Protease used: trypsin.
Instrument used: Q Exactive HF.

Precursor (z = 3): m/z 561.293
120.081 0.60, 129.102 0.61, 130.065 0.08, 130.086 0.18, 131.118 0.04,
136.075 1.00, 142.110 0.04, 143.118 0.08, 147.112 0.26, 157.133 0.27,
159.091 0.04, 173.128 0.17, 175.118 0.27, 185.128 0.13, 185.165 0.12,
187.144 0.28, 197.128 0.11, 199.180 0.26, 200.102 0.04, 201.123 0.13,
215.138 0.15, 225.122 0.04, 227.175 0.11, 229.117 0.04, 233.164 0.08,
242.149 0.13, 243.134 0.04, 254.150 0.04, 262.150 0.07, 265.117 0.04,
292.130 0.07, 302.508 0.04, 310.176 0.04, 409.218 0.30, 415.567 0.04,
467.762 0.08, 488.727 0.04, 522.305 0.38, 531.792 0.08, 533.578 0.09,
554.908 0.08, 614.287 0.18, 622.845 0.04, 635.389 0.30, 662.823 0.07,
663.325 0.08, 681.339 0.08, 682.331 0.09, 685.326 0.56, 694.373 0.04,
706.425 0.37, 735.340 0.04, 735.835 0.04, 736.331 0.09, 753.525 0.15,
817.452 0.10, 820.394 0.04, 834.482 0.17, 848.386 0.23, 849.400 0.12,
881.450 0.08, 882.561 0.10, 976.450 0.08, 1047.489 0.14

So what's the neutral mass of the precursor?
1680.857 Da, from (m/z − 1.00728) × 3.

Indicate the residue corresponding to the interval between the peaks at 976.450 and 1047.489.
gap=71.039; residue=alanine (A); residue mass=71.037

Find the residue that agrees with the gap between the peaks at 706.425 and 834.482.
Subtraction gives 128.057, which matches the residue mass of glutamine (Q) (128.059).

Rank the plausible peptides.
NRLDDAYQALLFSR
Conf.: secure

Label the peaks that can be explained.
{"175.118": "y1", "262.150": "y2", "409.218": "y3", "522.305": "y4", "635.389": "y5", "706.425": "y6", "834.482": "y7", "614.287": "b5", "685.326": "b6", "848.386": "b7", "976.450": "b8", "488.727": "b8^2", "1047.489": "b9", "817.452": "y7-NH3", "820.394": "a7", "157.133": "AL-CO internal", "185.128": "AL internal", "199.180": "LL-CO internal", "200.102": "QA internal", "201.123": "LD-CO internal", "227.175": "LL internal", "229.117": "LD internal", "292.130": "YQ internal", "120.081": "imm. F", "136.075": "imm. Y"}

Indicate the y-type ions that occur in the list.
y1, y2, y3, y4, y5, y6 and y7.

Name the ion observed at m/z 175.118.
m/z 175.118 is identified as y1, representing the last residue (R), charge 1+.

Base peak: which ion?
m/z 136.075 is imm. Y: the immonium ion of tyrosine.